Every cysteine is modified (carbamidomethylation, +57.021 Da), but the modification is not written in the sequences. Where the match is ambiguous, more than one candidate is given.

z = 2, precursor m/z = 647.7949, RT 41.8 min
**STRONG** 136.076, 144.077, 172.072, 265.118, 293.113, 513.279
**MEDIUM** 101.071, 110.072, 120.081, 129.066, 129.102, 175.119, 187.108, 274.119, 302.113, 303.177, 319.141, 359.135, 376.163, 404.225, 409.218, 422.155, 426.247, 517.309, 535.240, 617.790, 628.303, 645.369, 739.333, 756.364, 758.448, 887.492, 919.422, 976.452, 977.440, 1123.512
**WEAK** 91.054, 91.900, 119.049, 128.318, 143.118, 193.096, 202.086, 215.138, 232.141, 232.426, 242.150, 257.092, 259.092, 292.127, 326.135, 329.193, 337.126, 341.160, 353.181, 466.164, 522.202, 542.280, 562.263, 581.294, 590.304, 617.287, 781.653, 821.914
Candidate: [+43.0058]-QFGYQDSPGPR
Probability correct: 0.99
Elemental formula: C56H79N17O19
Calculated mass: 1293.5738 Da
Precursor error: +1.1 ppm
Matched intensity: 55%
Bond coverage: 9 of 10
Measured neutral mass: 1293.575 Da
Stretches of unproven order: G9-P10
Annotation: [(172.072, "b1"), (136.076, "imm Y"), (513.279, "y5"), (144.077, "a1"), (756.364, "y7"), (101.071, "imm Q"), (628.303, "y6"), (359.135, "b3-NH3"), (1123.512, "y10"), (426.247, "y4"), (976.452, "y9"), (302.113, "b2-NH3"), (376.163, "b3"), (120.081, "imm F"), (319.141, "b2"), (919.422, "y8"), (175.119, "y1"), (739.333, "y7-NH3"), (409.218, "y4-NH3"), (562.263, "y10^2"), (329.193, "y3"), (292.127, "internal YQ"), (522.202, "b4-NH3")]

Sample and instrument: The biological material was derived from Homo sapiens. Peptides were produced with trypsin as the protease. MS/MS fragmentation: HCD.